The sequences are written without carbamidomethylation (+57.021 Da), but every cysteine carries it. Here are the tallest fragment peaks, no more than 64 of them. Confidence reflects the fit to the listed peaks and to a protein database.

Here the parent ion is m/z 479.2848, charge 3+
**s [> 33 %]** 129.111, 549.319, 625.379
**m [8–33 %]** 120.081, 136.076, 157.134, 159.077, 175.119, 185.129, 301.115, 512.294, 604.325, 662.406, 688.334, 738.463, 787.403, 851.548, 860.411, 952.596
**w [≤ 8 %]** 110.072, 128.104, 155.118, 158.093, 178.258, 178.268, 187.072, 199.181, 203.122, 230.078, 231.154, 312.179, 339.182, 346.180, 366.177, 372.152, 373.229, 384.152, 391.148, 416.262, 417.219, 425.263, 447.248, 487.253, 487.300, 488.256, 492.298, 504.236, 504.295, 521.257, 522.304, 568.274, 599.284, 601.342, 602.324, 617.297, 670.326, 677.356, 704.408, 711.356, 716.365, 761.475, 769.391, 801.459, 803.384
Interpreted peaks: 175.119: y(1) | 522.304: b(5) | 110.072: immonium H | 601.342: y(5) | 416.262: y(3) | 704.408: b(7)-H2O | 487.300: y(4) | 801.459: y(7) | 504.295: b(5)-H2O | 158.093: y(1)-NH3
Shortlist:
  HGLTIISINALQR 0.90
Modified residues: none | Chemical formula: C63H110N20O18 | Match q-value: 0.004 | Organism: Rhizobium etli | Measured neutral mass: 1434.833 Da | Stretches of unproven order: H1-I5, S7-I8, L11-Q12

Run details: Sample from Rhizobium etli CFN 42. The sample: strain: CFN42; material: free-living cells; setting: free-living culture; time: 6 h growth; medium: minimal medium with ammonium chloride and succinate. Protease: trypsin. Acquisition details: instrument LTQ, fragmentation HCD.